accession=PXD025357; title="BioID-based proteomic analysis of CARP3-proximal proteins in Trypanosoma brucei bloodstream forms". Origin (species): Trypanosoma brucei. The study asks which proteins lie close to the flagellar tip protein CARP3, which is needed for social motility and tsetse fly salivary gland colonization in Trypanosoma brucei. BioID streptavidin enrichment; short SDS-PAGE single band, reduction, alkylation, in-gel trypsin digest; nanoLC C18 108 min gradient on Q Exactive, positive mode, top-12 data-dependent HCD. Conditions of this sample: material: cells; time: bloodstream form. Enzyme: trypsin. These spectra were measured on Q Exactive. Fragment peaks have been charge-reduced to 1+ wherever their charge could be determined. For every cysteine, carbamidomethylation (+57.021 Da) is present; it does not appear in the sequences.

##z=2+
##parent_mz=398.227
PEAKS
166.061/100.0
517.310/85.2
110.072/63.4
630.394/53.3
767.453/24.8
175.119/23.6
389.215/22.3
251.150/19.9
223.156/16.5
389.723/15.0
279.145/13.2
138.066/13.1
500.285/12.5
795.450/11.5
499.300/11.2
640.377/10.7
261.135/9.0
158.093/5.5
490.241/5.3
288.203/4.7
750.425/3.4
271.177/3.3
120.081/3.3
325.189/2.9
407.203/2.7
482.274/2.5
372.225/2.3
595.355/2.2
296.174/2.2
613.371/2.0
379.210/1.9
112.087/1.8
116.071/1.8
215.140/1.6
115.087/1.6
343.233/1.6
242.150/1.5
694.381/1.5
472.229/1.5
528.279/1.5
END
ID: (fo)-HLVGSVR (confidence 80%)
Observed mass: 794.439 Da
Peak annotations:
110.072  immonium H
112.087  immonium R-NH3
138.066  a1
158.093  y1-NH3
166.061  b1
175.119  y1
251.150  a2
261.135  b2-H2O
279.145  b2
499.300  y5-H2O
500.285  y5-NH3
517.310  y5
613.371  y6-NH3
630.394  y6
795.450  p